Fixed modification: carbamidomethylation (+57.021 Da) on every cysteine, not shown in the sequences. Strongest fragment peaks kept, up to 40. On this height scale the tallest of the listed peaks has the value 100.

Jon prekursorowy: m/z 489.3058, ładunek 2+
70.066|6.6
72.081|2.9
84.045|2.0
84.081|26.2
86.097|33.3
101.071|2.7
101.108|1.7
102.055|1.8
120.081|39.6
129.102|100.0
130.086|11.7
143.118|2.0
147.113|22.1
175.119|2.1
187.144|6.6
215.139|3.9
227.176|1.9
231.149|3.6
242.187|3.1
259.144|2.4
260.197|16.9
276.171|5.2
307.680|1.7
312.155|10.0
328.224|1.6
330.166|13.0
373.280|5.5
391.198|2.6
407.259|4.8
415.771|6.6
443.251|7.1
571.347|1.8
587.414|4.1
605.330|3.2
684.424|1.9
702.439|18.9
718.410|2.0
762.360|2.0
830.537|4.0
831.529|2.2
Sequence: FKDTIILK
Match confidence: almost certain, 99%
Calculated mass: 976.5957 Da
Error: +1.4 ppm
Cleavages seen: 6 of 7
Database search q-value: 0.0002
Order not fixed by the main ion series: T4-I5
Interpreted peaks: y1-H2O 129.102 | immonium F 120.081 | immonium L/I 86.097 | immonium K-NH3 84.081 | y1 147.113 | y6 702.439 | y2 260.197 | internal DTI 330.166 | y1-NH3 130.086 | internal DTI-H2O 312.155 | internal DTII 443.251 | y7 2+ 415.771 | internal TI-CO 187.144 | y3 373.280 | b2 276.171 | y7-NH3 2+ 407.259 | y5 587.414 | y7 830.537 | internal TI 215.139 | b5 605.330 | y2-H2O 242.187 | b3 391.198 | b2-NH3 259.144 | b6 718.410 | y6-H2O 684.424 | internal II 227.176 | immonium K 101.108 | internal TII 328.224

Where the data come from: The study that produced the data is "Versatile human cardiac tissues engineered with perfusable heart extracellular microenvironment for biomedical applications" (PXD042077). The sample is from Sus scrofa domesticus. Porcine hearts decellularized and processed to ECM hydrogel; bottom-up proteomics digestion; LC-MS/MS on Q Exactive HF. Conditions of this sample: material: decellularized heart extracellular matrix hydrogel. Enzymatic digestion was performed using trypsin. Fragmentation was carried out by HCD, with Q Exactive HF as the instrument.